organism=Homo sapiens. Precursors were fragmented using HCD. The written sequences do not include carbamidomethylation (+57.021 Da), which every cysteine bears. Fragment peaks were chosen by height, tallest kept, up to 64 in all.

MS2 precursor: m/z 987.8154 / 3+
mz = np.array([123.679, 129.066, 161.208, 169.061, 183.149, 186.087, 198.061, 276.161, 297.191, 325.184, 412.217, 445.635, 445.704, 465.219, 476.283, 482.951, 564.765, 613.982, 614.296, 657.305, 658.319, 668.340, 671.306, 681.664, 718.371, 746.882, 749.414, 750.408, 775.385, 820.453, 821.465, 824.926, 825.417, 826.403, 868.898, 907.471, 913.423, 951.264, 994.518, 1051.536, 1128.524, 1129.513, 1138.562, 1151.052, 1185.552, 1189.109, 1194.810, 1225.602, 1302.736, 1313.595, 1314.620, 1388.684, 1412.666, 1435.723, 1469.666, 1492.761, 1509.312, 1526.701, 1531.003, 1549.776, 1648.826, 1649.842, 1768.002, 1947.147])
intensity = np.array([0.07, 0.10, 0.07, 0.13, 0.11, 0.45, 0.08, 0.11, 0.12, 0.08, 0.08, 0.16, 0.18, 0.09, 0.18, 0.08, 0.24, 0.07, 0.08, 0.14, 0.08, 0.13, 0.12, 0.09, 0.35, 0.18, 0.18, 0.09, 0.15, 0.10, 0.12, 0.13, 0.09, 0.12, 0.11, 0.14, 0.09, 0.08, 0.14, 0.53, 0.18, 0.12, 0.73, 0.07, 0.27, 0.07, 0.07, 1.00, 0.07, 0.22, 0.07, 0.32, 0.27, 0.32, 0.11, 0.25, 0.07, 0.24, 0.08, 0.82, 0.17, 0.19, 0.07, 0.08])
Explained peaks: 276.161: y2 | 476.283: y4 | 749.414: y7 | 820.453: y8 | 907.471: y9 | 994.518: y10 | 1051.536: y11 | 1138.562: y12 | 1225.602: y13 | 1435.723: y15 | 718.371: y15^2 | 1492.761: y16 | 746.882: y16^2 | 1549.776: y17 | 775.385: y17^2 | 1648.826: y18 | 824.926: y18^2 | 1388.684: y31^2 | 186.087: b2 | 668.340: b7 | 826.403: b9 | 913.423: b10 | 1185.552: b14 | 1313.595: b15 | 657.305: b15^2 | 1412.666: b16 | 1526.701: b18 | 169.061: b2-NH3 | 129.066: GA internal | 325.184: GGPI internal | 412.217: PADK internal | 1649.842: y18 iso1
Top candidate: GQPADKASASGSGAQVGGPISSGSSASSVTVTR
Confidence: 90%
Molecular formula: C119H201N39O49
Bond coverage: 18 of 32
Organism: Homo sapiens
Neutral mass: 2960.424 Da